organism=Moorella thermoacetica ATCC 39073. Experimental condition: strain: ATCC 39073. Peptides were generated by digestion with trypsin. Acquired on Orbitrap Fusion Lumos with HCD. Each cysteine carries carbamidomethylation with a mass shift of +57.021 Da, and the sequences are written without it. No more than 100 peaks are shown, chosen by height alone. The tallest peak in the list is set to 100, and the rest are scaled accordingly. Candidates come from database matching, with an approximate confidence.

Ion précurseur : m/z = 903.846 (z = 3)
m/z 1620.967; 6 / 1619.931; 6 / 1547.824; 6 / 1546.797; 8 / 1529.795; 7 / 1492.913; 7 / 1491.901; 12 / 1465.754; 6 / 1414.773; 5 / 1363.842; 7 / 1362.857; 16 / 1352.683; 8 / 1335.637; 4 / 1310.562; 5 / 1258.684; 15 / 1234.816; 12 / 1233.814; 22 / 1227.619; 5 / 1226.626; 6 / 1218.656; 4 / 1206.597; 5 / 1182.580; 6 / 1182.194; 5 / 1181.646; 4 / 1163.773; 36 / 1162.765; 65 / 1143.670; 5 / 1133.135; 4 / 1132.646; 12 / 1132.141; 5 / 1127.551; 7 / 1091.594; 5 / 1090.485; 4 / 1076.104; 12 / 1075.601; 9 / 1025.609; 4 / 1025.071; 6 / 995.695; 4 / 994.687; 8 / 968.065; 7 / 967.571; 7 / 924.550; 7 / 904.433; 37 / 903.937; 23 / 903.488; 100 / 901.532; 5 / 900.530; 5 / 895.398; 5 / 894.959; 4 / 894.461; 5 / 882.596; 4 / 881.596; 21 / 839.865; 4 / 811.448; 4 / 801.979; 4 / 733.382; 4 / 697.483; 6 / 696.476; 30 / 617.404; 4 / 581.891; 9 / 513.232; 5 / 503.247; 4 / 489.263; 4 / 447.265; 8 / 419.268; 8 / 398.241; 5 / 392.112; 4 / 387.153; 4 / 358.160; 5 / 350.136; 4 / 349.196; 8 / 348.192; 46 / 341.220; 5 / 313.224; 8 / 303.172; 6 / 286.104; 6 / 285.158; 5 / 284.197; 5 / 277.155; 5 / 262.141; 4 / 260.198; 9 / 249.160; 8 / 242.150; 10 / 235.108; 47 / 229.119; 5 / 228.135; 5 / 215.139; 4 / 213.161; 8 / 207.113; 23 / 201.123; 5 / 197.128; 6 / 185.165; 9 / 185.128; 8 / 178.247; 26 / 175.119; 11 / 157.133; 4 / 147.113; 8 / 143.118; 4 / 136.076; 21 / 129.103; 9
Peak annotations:
imm. Y	136.076
internal AL-CO	157.133
y1	175.119
internal AL	185.128
internal LV-CO	185.165
internal PV	197.128
a2	207.113
internal LV	213.161
internal LT	215.139
internal GGL	228.135
b2	235.108
internal LQ	242.150
internal YL-CO	249.160
internal YL	277.155
b3	348.192
b3+i	349.196
internal QEE	387.153
a4	419.268
b4	447.265
y11^2	581.891
y12^2	617.404
y6	696.476
y6+i	697.483
y15-NH3^2	801.979
y8	881.596
y8+i	882.596
y19^2	967.571
y19^2+i	968.065
y9	994.687
y9+i	995.695
y20^2	1025.071
y21^2	1075.601
y21^2+i	1076.104
y22^2	1132.141
y22^2+i	1132.646
y11	1162.765
y11+i	1163.773
b12	1218.656
y12	1233.814
y12+i	1234.816
y13	1362.857
y14	1491.901
y14+i	1492.913
y15	1619.931
Hits:
- AYLVLTDSGGLQEEAPALGKPVLVLR (confidence 0.99)
Formula: C123H205N31O37 | Calculated mass: 2708.5113 Da | Explained intensity: 55% | Bonds covered: 15 of 25 | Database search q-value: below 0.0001 | Precursor neutral mass: 2708.516 Da